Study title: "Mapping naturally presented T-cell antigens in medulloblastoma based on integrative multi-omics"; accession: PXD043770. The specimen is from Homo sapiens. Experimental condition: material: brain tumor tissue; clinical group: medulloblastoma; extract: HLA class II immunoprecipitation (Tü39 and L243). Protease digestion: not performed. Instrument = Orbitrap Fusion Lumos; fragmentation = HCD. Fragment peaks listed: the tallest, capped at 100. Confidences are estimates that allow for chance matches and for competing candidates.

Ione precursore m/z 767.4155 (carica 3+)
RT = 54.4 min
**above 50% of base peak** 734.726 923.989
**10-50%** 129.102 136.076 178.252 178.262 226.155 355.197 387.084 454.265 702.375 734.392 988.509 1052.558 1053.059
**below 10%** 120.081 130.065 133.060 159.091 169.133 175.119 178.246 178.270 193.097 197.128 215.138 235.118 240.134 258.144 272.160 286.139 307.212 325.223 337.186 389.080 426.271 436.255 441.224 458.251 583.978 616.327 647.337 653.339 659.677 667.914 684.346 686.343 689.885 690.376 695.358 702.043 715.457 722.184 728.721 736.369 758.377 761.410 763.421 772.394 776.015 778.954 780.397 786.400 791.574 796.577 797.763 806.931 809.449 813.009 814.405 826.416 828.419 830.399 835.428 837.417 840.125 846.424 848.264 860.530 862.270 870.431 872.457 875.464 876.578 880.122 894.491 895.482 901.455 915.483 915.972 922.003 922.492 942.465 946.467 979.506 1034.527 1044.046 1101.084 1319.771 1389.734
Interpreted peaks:
y1 +R: 175.12
y3 +PW: 458.25
y5 +PE: 684.35
y7 +PL: 894.49
y11++: 689.89
y12++ +F: 763.42
y13++ +S: 806.93
y14++ +H: 875.46
y15++ +P: 923.99
y16++ +E: 988.51
y17++ +K: 1052.56
y17+++: 702.04
y18++ +P: 1101.08
y18+++: 734.39
b2 +VP: 197.13
b3 +K: 325.22
b4 +E: 454.27
b11++: 647.34
b16++: 922.00
y3-NH3: 441.22
y6-NH3: 780.40
y15-NH3++: 915.48
y16-H2O++: 979.51
y17-NH3++: 1044.05
b3-H2O: 307.21
b4-H2O: 436.26
b7-NH3: 758.38
b12-NH3: 1389.73
a2: 169.13
a4: 426.27
prec-H2O+++: 761.41
int PK: 226.16
int PH: 235.12
int KE-H2O: 240.13
int KE: 258.14
int PKE-H2O: 337.19
int PKE: 355.20
imm. F: 120.08
imm. W: 159.09
y17+++ isotope: 702.38
y18+++ isotope: 734.73
y17++ isotope: 1053.06
Leading candidate: VPKEPHSFQSRLPLPEPWR
How sure: very strong
Calculated mass: 2299.2226 Da
Error: +0.9 ppm
Bond coverage: 13 of 18
Protein match: MYG1 exonuclease (MYG1, Q9HB07)
Taxon: Homo sapiens
Neutral mass: 2299.225 Da
Order taken from the database: Q9-R11, P13-L14, P15-E16, P17-W18